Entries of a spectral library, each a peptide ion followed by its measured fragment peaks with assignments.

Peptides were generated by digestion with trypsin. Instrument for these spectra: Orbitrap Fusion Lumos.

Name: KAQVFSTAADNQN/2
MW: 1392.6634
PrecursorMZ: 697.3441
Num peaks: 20
121.89 233
129.10 769
133.06 277 y_1
135.96 331
141.96 323
143.54 290
178.31 811
244.10 521 y_2-NH3
255.15 374
272.48 423
361.20 512
387.26 395
397.84 442
427.27 508 b_4
574.34 513 b_5
714.20 458
833.45 517 b_8
904.49 859 b_9
1019.52 999 b_10
1133.55 459 b_11
Match confidence: firm, 99%

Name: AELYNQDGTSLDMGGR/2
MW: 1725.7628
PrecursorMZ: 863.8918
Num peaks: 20
160.78 227
175.12 237 y_1
201.09 912 b_2
234.13 241
289.16 310 y_3
314.17 585 b_3
341.33 283
391.21 309
409.29 250
420.20 730 y_4
434.06 283
465.75 337
648.32 342 y_6
735.36 381 y_7
800.46 522
873.40 326
893.41 716 y_9
1008.45 999 y_10
1009.44 407
1250.55 826 y_12
Match confidence: firm, 99%

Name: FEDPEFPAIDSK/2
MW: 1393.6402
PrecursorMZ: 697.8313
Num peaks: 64
129.10 43 y_1-H2O
130.09 16 y_1-NH3
136.08 18
147.11 35 y_1
169.10 39 internal PA
185.09 51 internal DP-CO
186.09 70
195.08 17
199.11 69 internal PE-CO
213.09 67 internal DP
216.14 21 y_2-H2O
227.07 20 internal ED-H2O
227.10 205 internal PE
231.11 18
234.15 185 y_2
245.08 36 internal ED
249.12 669 a_2
277.12 387 b_2
282.18 29 internal PAI
315.68 22 y_6++
316.17 24 internal FPA
320.16 22
324.12 34 internal EDP-H2O
342.13 189 internal EDP
346.18 19
349.17 143 y_3
374.17 140 internal PEF
392.15 294 b_3
397.21 183 internal PAID
429.25 17 internal FPAI
453.16 21
461.21 38 a_4
462.26 86 y_4
471.19 17 b_4-H2O
484.24 31 internal PAIDS
489.20 90 b_4
493.25 26 y_9-H2O++
502.26 278 y_9++
533.30 56 y_5
542.26 70 internal PEFPA
544.28 61
559.77 21 y_10++
600.23 19 b_5-H2O
612.34 72 y_6-H2O
618.24 42 b_5
627.35 33
630.35 999 y_6
655.35 76 internal PEFPAI
657.29 32
759.41 41 y_7-H2O
765.31 50 b_6
770.38 137
777.42 464 y_7
857.40 18
885.40 25
888.45 61 y_8-H2O
906.46 168 y_8
985.50 43 y_9-H2O
1003.51 865 y_9
1100.53 24 y_10-H2O
1101.52 19 y_10-NH3
1118.54 318 y_10
1229.57 23 y_11-H2O
1247.58 40 y_11
Match confidence: firm, 99%